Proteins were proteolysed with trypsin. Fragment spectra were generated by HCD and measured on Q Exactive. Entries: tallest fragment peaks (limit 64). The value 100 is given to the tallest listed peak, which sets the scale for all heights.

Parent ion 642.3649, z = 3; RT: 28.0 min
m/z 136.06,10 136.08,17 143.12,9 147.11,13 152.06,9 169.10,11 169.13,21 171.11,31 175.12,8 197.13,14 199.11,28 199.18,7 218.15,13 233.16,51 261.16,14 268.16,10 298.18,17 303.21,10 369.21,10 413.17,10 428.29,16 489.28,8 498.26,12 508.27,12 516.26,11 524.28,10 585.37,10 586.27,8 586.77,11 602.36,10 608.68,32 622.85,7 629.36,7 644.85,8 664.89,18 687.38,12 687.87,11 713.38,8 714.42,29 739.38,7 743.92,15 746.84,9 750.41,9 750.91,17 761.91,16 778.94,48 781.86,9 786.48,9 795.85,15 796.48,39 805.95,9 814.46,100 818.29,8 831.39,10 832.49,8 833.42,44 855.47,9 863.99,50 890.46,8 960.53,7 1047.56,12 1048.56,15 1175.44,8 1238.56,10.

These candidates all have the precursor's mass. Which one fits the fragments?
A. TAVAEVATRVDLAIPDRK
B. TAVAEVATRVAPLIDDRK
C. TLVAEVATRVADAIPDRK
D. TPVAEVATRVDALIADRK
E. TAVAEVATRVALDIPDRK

(D)

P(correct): 99%
Annotation:
814.46	y15²⁺
863.99	y16²⁺
778.94	y14²⁺
608.68	y17³⁺
171.11	a2
714.42	y13²⁺
199.11	b2
169.13	PV-CO internal
664.89	y12²⁺
298.18	b3
197.13	PV internal
147.11	y1
498.26	b5
602.36	y5
303.21	y2
369.21	b4
268.16	PVA internal
855.47	y16-NH3²⁺
786.48	y7
805.95	y15-NH3²⁺
489.28	y4
629.36	y11²⁺